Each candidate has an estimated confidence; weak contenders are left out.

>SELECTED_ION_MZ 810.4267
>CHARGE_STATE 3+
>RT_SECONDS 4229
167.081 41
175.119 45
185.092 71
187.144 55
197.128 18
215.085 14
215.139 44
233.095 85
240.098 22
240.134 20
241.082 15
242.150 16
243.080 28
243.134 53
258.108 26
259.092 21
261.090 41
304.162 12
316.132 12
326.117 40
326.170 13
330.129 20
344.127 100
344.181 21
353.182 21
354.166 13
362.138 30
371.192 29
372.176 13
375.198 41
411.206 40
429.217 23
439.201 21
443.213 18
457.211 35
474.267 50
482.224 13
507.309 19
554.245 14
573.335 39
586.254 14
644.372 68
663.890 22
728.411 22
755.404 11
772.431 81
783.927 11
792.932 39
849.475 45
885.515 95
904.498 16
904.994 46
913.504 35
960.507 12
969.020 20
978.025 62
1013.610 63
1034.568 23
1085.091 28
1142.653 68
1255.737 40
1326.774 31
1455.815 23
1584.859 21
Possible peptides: {"EMTLEQLEEALEKLQAVVAER": "near certain, 99%"}
Modifications: none
Molecular formula: C104H177N27O37S
Calculated mass: 2428.2519 Da
Backbone bonds with an ion: 19 of 20
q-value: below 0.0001
Protein: DNA-binding protein (VSAL_I2145, B6EIG2)
Location: 23-43
Species: Aliivibrio salmonicida
Order taken from the database: E1-M2
Peak identities: 175.119 = y1, 304.162 = y2, 375.198 = y3, 474.267 = y4, 573.335 = y5, 644.372 = y6, 772.431 = y7, 885.515 = y8, 1013.610 = y9, 507.309 = y9(2+), 1142.653 = y10, 1255.737 = y11, 1326.774 = y12, 663.890 = y12(2+), 1455.815 = y13, 728.411 = y13(2+), 1584.859 = y14, 792.932 = y14(2+), 849.475 = y15(2+), 913.504 = y16(2+), 978.025 = y17(2+), 1034.568 = y18(2+), 1085.091 = y19(2+), 261.090 = b2, 362.138 = b3, 755.404 = y7-NH3, 783.927 = y14-H2O(2+), 904.498 = y16-H2O(2+), 904.994 = y16-NH3(2+), 969.020 = y17-H2O(2+), 243.080 = b2-H2O, 344.127 = b3-H2O, 457.211 = b4-H2O, 586.254 = b5-H2O, 233.095 = a2, 187.144 = internal-TL-CO, 197.128 = internal-TL-H2O, 215.139 = internal-TL, 240.098 = internal-EQ-H2O, 241.082 = internal-EE-H2O, 242.150 = internal-QL, 243.134 = internal-LE, 258.108 = internal-EQ, 259.092 = internal-EE, 326.170 = internal-TLE-H2O, 330.129 = internal-EEA, 344.181 = internal-TLE, 353.182 = internal-LEQ-H2O, 354.166 = internal-LEE-H2O, 371.192 = internal-LEQ, 372.176 = internal-LEE, 443.213 = internal-LEEA

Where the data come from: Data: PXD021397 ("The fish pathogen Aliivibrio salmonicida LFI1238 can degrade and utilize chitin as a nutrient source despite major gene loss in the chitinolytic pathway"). Species of origin: Aliivibrio salmonicida LFI1238. Recorded for this sample: strain: LFI1238; medium: minimal medium with 1% beta-chitin as sole carbon source; time: mid-exponential phase. Digested with trypsin. Tandem mass spectra were obtained on Q Exactive by means of HCD fragmentation.